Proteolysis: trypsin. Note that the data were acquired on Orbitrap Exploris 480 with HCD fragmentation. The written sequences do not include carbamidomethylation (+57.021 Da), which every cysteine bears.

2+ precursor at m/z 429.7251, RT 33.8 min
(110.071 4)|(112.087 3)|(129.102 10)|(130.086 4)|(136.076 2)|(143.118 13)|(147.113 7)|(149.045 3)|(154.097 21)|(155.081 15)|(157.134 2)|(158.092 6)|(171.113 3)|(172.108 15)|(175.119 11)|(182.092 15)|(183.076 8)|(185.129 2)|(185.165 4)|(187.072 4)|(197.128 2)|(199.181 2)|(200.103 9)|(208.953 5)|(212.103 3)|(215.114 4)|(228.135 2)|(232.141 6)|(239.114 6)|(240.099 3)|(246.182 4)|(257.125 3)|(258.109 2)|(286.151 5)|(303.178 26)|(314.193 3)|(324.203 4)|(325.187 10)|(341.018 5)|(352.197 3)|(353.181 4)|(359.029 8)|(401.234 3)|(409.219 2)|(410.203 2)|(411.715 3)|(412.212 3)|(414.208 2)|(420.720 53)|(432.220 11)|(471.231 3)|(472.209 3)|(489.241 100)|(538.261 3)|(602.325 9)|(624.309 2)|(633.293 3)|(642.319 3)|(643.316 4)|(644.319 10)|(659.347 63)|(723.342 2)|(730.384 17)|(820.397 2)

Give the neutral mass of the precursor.
857.436 Da, the result of (m/z minus 1.00728) times 2.

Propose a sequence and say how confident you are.
QAGLGEAGR, 0.99

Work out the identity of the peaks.
175.119 -> y1, 232.141 -> y2, 303.178 -> y3, 432.220 -> y4, 489.241 -> y5, 602.325 -> y6, 659.347 -> y7, 730.384 -> y8, 200.103 -> b2, 257.125 -> b3, 158.092 -> y1-NH3, 215.114 -> y2-NH3, 286.151 -> y3-NH3, 414.208 -> y4-H2O, 471.231 -> y5-H2O, 642.319 -> y7-NH3, 182.092 -> b2-H2O, 183.076 -> b2-NH3, 239.114 -> b3-H2O, 240.099 -> b3-NH3, 352.197 -> b4-H2O, 353.181 -> b4-NH3, 409.219 -> b5-H2O, 410.203 -> b5-NH3, 538.261 -> b6-H2O, 172.108 -> a2, 420.720 -> p-H2O^2, 143.118 -> GL-CO internal, 171.113 -> GL internal, 187.072 -> GE internal, 228.135 -> GLG internal, 258.109 -> GEA internal, 112.087 -> immonium R-NH3